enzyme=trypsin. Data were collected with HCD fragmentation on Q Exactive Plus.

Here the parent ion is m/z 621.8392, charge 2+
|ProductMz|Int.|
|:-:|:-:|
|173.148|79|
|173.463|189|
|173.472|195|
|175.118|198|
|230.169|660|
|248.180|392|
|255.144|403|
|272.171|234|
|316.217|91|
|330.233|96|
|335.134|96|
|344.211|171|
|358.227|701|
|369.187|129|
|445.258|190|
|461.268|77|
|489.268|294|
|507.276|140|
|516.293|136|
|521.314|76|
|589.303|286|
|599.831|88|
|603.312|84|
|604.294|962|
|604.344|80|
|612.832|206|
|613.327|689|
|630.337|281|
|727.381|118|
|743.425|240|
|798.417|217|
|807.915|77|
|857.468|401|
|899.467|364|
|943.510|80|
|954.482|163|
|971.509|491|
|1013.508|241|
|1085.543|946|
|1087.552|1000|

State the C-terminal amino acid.
Arginine (R).

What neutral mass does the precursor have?
The m/z less the proton mass (1.00728), all multiplied by 2, is 1241.664 Da.

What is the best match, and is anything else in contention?
(tmt)-NTANLNNPR - near certain

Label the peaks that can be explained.
  175.118 y1
  272.171 y2
  727.381 y6
  798.417 y7
  899.467 y8
  344.211 b1
  445.258 b2
  516.293 b3
  630.337 b4
  743.425 b5
  857.468 b6
  971.509 b7
  255.144 y2-NH3
  369.187 y3-NH3
  954.482 b7-NH3
  316.217 a1
  943.510 a7
  612.832 p-H2O 2+
  613.327 p-NH3 2+
  230.169 intact tag

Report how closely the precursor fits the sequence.
The m/z calculates to 621.8412, so the error is -3.3 ppm.

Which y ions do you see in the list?
y1, y2, y6, y7 and y8.

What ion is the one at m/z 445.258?
At m/z 445.258: b2, corresponding to the first 2 residues (NT), charge 1+.

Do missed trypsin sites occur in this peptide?
It has none.